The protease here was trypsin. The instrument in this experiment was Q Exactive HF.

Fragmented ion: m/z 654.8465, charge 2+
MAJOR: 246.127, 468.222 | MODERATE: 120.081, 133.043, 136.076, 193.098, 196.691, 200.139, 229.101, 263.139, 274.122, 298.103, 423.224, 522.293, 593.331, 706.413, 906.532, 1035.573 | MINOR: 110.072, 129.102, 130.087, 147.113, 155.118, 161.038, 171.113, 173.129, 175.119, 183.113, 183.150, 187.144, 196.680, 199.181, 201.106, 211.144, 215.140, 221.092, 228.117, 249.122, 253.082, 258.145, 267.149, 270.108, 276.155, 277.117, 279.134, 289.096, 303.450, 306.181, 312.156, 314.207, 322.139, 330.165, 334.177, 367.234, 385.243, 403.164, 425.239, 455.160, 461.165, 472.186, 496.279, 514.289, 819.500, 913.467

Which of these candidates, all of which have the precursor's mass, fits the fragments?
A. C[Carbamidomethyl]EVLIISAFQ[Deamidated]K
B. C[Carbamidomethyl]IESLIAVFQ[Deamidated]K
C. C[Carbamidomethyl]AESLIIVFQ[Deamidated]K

B, sequence C[Carbamidomethyl]IESLIAVFQ[Deamidated]K. Matches (b and y ions) = 3 for A, 11 for B and 4 for C.

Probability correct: 99%
Assignments: 246.13 = a2, 120.08 = immonium F, 423.22 = y3, 1035.57 = y9, 274.12 = b2, 906.53 = y8, 593.33 = y5, 706.41 = y6, 133.04 = a1, 522.29 = y4, 147.11 = y1, 258.15 = y2-H2O, 129.10 = y1-H2O, 276.16 = y2, 312.16 = int IES-H2O, 385.24 = int SLIA, 130.09 = y1-NH3, 403.16 = b3, 472.19 = b4-H2O, 314.21 = int SLI, 171.11 = int AV, 249.12 = int FQ[Deamidated]-CO, 819.50 = y7, 277.12 = int FQ[Deamidated], 330.17 = int IES